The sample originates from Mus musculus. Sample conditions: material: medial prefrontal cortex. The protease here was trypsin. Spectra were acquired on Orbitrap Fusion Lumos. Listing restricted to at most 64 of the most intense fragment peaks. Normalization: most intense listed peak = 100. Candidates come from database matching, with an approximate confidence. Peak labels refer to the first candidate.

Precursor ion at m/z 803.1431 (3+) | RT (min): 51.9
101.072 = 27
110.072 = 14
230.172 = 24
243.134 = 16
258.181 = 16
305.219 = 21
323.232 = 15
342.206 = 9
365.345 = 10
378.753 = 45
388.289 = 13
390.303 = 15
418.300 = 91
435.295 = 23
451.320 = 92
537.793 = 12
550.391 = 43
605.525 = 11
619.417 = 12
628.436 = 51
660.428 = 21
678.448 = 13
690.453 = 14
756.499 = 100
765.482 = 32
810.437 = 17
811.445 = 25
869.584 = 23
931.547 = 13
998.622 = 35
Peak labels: 101.072 [imm Q] | 243.134 [internal IE] | 342.206 [internal IEV] | 390.303 [a1] | 418.300 [b1] | 451.320 [y1] | 550.391 [y2] | 628.436 [b3] | 678.448 [y3] | 756.499 [b4] | 765.482 [y4] | 869.584 [b5] | 998.622 [b6]
Shortlist:
- (+304.21)-LPLQIEVSDTELSQVK(+304.21) (99%)
Mods: a TMTpro tag on the N-terminus and a TMTpro tag on K16 | Monoisotopic mass: 2406.3867 Da | Precursor mass error: +8.6 ppm | Matched intensity: 64% | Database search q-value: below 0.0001 | Protein: Transmembrane protein 132C (Tmem132c, Q8CEF9) | Residues: 524-539 | Taxon: Mus musculus | Observed mass: 2406.407 Da